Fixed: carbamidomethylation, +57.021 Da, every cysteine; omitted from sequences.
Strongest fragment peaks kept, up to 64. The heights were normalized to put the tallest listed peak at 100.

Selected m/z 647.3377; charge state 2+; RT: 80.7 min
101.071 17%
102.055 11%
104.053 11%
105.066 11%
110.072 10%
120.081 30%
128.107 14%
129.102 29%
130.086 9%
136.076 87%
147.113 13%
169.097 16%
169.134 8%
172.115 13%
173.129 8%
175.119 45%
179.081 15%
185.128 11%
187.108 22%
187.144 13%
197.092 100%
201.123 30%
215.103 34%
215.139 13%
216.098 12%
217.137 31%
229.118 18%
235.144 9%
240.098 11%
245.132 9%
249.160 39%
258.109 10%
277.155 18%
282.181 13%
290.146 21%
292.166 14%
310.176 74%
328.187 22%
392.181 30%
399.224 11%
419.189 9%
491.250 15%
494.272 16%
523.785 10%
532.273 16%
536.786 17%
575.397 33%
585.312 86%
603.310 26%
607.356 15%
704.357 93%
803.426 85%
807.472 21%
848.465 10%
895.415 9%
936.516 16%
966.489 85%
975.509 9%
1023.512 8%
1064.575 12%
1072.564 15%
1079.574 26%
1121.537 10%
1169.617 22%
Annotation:
- 102.055: imm(E)
- 136.076: imm(Y)
- 173.129: int VT-CO
- 175.119: y1
- 185.128: int AI
- 187.108: a2
- 187.144: int TL-CO
- 197.092: b2-H2O
- 201.123: int VT
- 215.103: b2
- 215.139: int TL
- 249.160: int LY-CO
- 277.155: int LY
- 290.146: y2
- 310.176: b3-H2O
- 328.187: b3
- 419.189: y3
- 491.250: b4
- 532.273: y4
- 603.310: y5
- 704.357: y6
- 803.426: y7
- 966.489: y8
- 1079.574: y9
Top hit: [Acetyl]-ATLYVTAIEDR 0.99
Mass error: -0.3 ppm
Explained intensity: 57%
Bonds covered: 9 of 10
From protein: Protein arginine N-methyltransferase 1 (PRMT1, Q99873)
Location: 196-206
Organism: Homo sapiens
Observed mass: 1292.661 Da

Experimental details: Source organism: Homo sapiens. Conditions of this sample: strain: SH-SY5Y; material: cells; genotype: tetracycline-inducible TrkA expression, induced; treatment: NGF, unstimulated control (SILAC mix); method: Q Exactive, triple SILAC labelling; extract: whole proteome, fractionated; silac time points: 0, 24, 48 h; fraction: F7. Enzyme used for proteolysis: trypsin. The experiment used HCD for fragmentation.